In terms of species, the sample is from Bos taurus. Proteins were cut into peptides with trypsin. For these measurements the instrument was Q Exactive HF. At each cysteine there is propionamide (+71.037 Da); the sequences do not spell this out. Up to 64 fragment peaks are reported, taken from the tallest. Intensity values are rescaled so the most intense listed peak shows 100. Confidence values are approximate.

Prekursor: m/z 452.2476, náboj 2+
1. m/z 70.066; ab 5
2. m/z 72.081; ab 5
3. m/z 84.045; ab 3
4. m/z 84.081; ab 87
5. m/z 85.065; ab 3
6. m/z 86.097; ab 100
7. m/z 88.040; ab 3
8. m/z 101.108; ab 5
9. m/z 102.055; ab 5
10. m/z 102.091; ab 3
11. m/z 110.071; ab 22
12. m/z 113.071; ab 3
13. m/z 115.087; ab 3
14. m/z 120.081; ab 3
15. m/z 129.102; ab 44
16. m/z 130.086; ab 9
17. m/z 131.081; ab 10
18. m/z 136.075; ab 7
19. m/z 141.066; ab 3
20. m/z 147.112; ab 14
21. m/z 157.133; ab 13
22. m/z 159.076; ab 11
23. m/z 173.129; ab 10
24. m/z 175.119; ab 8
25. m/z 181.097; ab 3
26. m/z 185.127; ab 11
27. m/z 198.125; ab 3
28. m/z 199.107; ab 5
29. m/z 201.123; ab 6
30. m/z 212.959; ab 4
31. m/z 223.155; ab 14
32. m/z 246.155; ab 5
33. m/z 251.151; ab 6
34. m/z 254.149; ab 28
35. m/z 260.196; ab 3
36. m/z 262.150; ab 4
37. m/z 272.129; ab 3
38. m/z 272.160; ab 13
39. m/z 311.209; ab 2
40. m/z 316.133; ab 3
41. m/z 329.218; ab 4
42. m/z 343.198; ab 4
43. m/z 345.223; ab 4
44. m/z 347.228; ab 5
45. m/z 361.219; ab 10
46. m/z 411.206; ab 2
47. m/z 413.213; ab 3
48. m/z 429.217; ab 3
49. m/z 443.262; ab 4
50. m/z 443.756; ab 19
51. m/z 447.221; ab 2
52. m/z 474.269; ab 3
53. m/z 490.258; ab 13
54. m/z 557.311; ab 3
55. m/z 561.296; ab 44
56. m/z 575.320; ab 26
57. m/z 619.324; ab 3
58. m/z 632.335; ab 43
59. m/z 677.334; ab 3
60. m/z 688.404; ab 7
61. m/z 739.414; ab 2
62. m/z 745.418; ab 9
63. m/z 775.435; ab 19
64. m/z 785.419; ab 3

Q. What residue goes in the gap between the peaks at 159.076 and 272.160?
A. The separation is 113.084, consistent with leucine or isoleucine (L/I) at residue mass 113.084.

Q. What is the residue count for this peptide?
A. Length: 9 residues.

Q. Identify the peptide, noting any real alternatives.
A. ASLAAEVSR [very high]

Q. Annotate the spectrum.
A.
175.119,y1
262.150,y2
361.219,y3
490.258,y4
561.296,y5
632.335,y6
745.418,y7
159.076,b2
272.160,b3
343.198,b4
141.066,b2-H2O
254.149,b3-H2O
131.081,a2
157.133,int LA-CO
173.129,int SL-CO
185.127,int LA
201.123,int SL
72.081,V immonium
84.045,E-H2O immonium
86.097,L/I immonium
102.055,E immonium
Apparently also in the isolation window: KSLPMSLK [z=2] - y1 147.112, y2 260.196, b3 329.218, y3 347.228, b5 557.311, y5 575.320, y6 688.404, y7 775.435